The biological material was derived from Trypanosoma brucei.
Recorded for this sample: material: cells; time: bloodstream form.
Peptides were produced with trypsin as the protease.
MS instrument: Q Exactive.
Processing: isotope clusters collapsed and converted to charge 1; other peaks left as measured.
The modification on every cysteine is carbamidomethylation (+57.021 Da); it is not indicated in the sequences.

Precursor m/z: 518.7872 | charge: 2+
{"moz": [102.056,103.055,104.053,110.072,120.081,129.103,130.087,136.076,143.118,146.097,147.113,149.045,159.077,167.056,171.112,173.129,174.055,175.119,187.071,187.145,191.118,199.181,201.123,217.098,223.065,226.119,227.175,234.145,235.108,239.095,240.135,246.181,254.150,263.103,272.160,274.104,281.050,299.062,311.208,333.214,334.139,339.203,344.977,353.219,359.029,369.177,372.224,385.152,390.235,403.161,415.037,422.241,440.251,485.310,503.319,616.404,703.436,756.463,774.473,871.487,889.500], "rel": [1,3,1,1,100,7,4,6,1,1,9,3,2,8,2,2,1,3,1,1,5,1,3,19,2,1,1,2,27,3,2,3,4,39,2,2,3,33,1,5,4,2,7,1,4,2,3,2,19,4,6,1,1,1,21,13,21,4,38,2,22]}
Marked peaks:
120.081  imm(F)
263.103  b_2
774.473  y_8
235.108  a_2
889.500  y_9
503.319  y_5
703.436  y_7
390.235  y_4
616.404  y_6
147.113  y_1
129.103  y_1-H2O
333.214  y_3
254.150  int(ASI-H2O)
403.161  b_4-H2O
334.139  b_3
130.087  y_1-NH3
756.463  y_8-H2O
246.181  y_2
372.224  y_4-H2O
201.123  int(SI)
272.160  int(ASI)
159.077  int(AS)
274.104  int(DAS)
871.487  y_9-H2O
173.129  int(SI-CO)
171.112  int(LG)
485.310  y_5-H2O
187.071  int(DA)
199.181  int(IL-CO)
227.175  int(IL)
143.118  int(LG-CO)
Assignment: FDASILGSVK
Confidence in the match: 99%
PTMs: none
Formula: C47H77N11O15
Theoretical neutral mass: 1035.5601 Da
Precursor error: -0.2 ppm
Share of listed intensity explained: 74%
Observed mass: 1035.560 Da
Stretches of unproven order: none